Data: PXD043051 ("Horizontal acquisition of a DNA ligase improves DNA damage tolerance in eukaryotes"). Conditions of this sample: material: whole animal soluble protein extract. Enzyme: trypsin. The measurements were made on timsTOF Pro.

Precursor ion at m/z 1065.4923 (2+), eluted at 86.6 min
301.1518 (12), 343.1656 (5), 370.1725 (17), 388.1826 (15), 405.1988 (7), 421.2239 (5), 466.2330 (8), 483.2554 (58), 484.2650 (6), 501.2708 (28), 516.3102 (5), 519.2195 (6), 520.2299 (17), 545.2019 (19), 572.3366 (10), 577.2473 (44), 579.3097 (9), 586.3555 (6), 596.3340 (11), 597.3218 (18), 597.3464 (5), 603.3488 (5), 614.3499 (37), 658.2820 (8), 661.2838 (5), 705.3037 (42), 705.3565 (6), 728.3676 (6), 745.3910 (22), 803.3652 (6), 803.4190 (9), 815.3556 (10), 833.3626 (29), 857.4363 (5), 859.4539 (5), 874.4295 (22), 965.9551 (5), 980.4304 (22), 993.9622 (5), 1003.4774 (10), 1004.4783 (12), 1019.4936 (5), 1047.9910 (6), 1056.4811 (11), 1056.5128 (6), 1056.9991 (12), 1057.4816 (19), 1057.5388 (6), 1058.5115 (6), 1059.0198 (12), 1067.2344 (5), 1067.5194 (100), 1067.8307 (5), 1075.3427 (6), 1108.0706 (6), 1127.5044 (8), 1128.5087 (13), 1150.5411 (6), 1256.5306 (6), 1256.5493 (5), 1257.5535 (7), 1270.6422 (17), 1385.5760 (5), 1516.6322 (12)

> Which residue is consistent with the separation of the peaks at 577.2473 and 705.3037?
Between the peaks lies a gap of 128.0564, matching glutamine (Q), for which the residue mass is 128.0586.

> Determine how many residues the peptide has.
Length: 18 residues.

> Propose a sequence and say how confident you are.
1. SNVSIIMEEFFQQGDEEK	confident

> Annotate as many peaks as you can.
301.1518  b3
370.1725  b4-H2O
388.1826  b4
405.1988  y3
483.2554  b5-H2O
501.2708  b5
520.2299  y4
577.2473  y5
586.3555  a6
596.3340  b6-H2O
597.3218  b6-NH3
614.3499  b6
705.3037  y6
728.3676  b7-NH3
745.3910  b7
815.3556  y13 2+
833.3626  y7
874.4295  b8
980.4304  y8
1003.4774  b9
1004.4783  b9 isotope
1056.4811  parent-H2O 2+
1127.5044  y9
1150.5411  b10
1256.5493  y10
1257.5535  y10 isotope
1385.5760  y11
1516.6322  y12

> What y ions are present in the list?
y3, y4, y5, y6, y7, y8, y9, y10, y11, y12 and y13.

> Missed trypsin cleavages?
Zero missed sites.

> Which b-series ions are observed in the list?
b3, b4, b5, b6, b7, b8, b9 and b10.

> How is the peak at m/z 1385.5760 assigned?
The annotation at m/z 1385.5760 is y11, which stands for the last 11 residues (EEFFQQGDEEK), charge 1+.